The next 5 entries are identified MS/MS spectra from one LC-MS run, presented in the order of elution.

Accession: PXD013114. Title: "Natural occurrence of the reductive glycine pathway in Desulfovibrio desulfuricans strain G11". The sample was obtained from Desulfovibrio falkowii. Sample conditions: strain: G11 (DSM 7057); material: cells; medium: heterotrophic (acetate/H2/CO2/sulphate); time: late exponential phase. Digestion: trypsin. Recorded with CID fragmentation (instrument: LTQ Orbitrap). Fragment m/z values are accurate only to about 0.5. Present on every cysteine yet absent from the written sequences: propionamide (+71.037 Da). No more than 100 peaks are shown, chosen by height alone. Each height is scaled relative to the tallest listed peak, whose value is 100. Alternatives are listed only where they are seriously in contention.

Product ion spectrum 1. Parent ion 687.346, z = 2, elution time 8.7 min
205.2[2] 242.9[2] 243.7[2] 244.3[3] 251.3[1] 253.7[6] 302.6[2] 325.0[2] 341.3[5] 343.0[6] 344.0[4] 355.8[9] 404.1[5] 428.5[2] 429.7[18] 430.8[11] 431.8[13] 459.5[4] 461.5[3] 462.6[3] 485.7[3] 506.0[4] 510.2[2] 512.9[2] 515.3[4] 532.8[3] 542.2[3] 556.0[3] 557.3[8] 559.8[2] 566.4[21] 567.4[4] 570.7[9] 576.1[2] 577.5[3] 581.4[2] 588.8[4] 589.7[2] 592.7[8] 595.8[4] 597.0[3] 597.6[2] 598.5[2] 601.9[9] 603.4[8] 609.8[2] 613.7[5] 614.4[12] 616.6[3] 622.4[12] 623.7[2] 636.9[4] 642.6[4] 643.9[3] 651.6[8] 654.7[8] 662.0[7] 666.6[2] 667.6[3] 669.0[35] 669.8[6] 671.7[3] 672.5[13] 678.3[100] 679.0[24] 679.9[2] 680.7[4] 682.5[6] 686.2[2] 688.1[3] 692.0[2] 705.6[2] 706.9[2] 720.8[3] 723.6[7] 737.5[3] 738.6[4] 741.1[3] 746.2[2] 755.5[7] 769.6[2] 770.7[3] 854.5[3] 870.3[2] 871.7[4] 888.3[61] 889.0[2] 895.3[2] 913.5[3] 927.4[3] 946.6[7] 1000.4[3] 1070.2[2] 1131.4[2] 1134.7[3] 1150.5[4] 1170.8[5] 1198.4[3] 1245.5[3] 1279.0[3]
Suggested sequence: ELGGEPTTQKEGK, probability 0.95
Chemical formula: C57H96N16O23; Intensity explained: 29%; From protein: Bacterioferritin (Defa_09500, A0ABQ0E6V6)
Assigned peaks: 566.4 -> y11^2; 678.3 -> parent-18^2; 888.3 -> y8; 913.5 -> b9; 1000.4 -> y9-17

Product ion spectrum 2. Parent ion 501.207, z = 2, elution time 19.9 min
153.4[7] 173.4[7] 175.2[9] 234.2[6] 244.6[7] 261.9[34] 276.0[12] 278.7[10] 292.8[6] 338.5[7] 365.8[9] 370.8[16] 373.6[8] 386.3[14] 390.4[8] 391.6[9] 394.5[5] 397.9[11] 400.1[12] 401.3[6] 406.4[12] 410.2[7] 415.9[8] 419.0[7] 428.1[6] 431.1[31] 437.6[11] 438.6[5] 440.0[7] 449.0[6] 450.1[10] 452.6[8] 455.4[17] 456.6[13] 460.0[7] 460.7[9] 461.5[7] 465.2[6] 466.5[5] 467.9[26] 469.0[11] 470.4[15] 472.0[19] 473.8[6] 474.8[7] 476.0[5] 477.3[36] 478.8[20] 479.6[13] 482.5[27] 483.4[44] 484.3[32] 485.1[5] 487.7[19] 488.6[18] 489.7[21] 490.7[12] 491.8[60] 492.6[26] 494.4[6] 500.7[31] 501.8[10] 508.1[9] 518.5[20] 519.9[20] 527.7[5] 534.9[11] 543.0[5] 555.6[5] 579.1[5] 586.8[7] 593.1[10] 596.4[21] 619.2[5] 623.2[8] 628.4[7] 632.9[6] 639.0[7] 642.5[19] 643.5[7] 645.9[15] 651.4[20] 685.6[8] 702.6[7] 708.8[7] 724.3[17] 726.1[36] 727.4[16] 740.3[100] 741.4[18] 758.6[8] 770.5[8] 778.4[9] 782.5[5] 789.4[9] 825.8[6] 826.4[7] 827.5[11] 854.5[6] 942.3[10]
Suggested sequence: CSPYSDMK, probability 0.90
Chemical formula: C41H64N10O15S2; Intensity explained: 19%; From protein: TetR/AcrR family transcriptional regulator (Defa_10490, A0ABQ0E7I3)
Assigned peaks: 234.2 -> a2; 261.9 -> b2; 370.8 -> y6^2; 491.8 -> parent-18^2; 724.3 -> b6; 740.3 -> y6; 741.4 -> y6 iso1; 827.5 -> y7

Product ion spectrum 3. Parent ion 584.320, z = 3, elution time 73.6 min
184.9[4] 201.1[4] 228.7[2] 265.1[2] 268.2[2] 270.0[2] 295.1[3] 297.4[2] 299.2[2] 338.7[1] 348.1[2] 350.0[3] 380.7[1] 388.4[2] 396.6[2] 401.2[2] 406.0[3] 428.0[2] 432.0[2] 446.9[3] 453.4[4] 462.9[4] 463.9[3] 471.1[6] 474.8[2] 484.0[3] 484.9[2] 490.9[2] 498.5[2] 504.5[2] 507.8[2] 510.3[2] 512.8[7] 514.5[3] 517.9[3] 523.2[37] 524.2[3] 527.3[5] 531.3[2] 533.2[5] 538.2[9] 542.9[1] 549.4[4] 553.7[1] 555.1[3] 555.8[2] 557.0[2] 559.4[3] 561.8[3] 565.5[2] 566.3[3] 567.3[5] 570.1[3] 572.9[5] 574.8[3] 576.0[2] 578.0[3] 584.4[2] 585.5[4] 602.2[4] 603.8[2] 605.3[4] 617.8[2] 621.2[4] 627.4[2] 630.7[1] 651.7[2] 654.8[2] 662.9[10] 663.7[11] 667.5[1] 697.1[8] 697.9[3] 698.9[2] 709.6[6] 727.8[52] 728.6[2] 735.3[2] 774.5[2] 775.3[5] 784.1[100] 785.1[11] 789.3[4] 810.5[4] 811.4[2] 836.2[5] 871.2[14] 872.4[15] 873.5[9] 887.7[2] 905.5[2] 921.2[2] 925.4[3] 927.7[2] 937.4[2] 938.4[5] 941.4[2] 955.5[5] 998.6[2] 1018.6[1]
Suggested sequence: ALLEDNERPQSPLIR, probability 0.99
Chemical formula: C75H127N23O25; Intensity explained: 40%; From protein: Thiosulfate reductase (Defa_06500, A0ABQ0E607)
Assigned peaks: 523.2 -> y13^3; 605.3 -> y10^2; 662.9 -> y11^2; 727.8 -> y12^2; 784.1 -> y13^2; 810.5 -> y7; 811.4 -> y7 iso1

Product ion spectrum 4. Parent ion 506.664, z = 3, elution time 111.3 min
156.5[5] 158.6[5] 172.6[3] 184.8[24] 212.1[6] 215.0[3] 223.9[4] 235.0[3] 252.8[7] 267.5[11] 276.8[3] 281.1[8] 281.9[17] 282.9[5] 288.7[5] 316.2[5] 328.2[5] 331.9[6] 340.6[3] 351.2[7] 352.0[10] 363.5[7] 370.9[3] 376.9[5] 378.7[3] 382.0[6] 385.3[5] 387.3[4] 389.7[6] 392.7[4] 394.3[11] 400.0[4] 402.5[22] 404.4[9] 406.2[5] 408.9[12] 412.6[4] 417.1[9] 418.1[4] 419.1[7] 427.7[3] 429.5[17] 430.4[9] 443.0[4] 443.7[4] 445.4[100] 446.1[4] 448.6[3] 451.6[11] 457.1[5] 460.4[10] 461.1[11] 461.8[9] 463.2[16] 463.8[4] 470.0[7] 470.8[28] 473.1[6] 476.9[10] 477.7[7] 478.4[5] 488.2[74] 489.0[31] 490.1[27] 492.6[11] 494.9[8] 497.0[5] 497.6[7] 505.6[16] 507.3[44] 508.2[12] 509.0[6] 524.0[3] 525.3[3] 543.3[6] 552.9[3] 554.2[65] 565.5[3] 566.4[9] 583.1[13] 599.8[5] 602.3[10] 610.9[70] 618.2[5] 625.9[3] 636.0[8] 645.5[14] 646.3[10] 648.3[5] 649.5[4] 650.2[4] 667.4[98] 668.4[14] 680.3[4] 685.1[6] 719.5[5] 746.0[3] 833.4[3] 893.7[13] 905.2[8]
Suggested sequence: ALLLVDPALRPVLK, probability 0.85
Chemical formula: C72H128N18O17; Intensity explained: 21%; From protein: Small ribosomal subunit protein uS9 (rpsI, A0ABQ0E7V0)
Assigned peaks: 554.2 -> y10^2; 610.9 -> y11^2; 667.4 -> y12^2; 893.7 -> y8

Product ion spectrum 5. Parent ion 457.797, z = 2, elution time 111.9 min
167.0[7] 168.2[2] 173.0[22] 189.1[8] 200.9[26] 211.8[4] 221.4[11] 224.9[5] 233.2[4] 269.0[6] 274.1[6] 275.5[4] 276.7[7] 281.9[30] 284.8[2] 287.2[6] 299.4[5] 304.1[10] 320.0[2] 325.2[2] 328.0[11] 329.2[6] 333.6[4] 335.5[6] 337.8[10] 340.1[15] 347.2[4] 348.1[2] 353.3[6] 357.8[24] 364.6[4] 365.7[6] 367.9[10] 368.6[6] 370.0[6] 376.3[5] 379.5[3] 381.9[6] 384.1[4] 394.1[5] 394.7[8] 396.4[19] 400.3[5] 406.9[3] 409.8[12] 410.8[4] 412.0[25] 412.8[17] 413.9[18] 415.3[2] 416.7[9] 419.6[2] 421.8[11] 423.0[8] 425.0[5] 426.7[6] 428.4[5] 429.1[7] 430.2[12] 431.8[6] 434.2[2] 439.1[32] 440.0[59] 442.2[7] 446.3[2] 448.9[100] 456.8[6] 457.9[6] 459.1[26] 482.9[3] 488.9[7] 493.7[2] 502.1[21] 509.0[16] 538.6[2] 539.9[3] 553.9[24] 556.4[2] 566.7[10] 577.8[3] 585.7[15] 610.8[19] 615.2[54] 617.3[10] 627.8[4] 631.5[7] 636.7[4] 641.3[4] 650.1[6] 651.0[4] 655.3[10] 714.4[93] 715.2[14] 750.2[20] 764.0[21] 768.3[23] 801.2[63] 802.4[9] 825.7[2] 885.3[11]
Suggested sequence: LSVLEILK, probability 0.95
Chemical formula: C43H79N9O12; Intensity explained: 42%; From protein: Large ribosomal subunit protein uL4 (rplD, A0ABQ0E9F5)
Assigned peaks: 173.0 -> a2; 200.9 -> b2; 281.9 -> b3-18; 357.8 -> y6^2; 448.9 -> parent-18^2; 502.1 -> y4; 615.2 -> y5; 655.3 -> b6; 714.4 -> y6; 715.2 -> y6 iso1; 750.2 -> b7-18; 768.3 -> b7; 801.2 -> y7; 802.4 -> y7 iso1